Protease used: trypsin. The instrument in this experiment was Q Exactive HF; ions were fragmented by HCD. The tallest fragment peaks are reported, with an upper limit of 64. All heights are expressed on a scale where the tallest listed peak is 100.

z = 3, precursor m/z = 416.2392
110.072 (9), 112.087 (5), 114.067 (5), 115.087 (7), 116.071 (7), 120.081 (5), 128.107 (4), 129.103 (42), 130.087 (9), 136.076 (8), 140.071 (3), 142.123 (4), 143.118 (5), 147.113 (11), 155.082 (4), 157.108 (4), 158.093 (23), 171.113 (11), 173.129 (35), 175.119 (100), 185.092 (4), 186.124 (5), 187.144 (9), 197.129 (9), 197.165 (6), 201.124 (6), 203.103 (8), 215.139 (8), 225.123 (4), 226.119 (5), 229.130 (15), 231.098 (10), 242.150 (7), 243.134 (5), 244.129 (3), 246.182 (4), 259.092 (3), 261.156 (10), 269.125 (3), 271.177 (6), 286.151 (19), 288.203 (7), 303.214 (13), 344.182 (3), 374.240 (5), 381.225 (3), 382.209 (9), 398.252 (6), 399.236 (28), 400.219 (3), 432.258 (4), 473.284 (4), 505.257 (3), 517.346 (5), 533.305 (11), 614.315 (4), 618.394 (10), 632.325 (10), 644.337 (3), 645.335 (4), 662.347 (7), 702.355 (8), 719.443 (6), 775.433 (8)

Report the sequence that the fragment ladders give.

Precursor m/z = 416.2392, charge = 3+, neutral mass = 1245.696 Da.

With water plus a proton (19.018) as the starting point, the y ladder from the C-terminus reads:
y1 175.119: +156.101 = R
y2 303.214: +128.095 = K
y3 432.258: +129.044 = E
y4 533.305: +101.047 = T
y5 662.347: +129.042 = E
y6 775.433: +113.086 = L/I
Subtracting the last y ion from MH+: 471.27 = residues not identified by this step

Reading, N- to C-terminus: [471.27 Da]LETEKR (unresolved stretches are given as masses). L = Leu or Ile.

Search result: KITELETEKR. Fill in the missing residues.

471.27: KITE, 471.269 by calculation
Whole peptide: calculated 1245.693 Da, measured 1245.696.

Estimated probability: 0.99
Peak identities: y1 = 175.119, y2 = 303.214, y3 = 432.258, y4 = 533.305, y5 = 662.347, y6 = 775.433, y1-H2O = 157.108, y1-NH3 = 158.093, y5-H2O = 644.337, internal ITE = 344.182, imm R-NH3 = 112.087